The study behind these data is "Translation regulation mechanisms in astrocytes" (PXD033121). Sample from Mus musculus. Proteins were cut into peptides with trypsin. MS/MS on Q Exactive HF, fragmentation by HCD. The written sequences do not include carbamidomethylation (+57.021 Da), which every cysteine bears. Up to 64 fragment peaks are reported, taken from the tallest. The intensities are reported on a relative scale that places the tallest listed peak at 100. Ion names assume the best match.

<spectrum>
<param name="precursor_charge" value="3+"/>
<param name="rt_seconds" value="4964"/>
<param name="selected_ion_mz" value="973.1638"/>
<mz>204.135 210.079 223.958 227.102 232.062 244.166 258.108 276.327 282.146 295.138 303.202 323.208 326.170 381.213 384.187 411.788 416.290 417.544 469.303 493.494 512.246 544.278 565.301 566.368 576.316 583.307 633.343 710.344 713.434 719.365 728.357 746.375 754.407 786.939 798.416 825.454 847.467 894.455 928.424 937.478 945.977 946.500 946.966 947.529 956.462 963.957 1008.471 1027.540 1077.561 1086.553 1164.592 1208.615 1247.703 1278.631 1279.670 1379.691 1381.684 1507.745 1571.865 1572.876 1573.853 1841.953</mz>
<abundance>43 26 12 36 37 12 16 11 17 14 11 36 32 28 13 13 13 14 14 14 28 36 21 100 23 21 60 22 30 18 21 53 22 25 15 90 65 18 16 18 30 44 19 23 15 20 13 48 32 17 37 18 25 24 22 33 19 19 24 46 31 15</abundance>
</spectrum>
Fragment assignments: no ion series assigned
First choice: not identified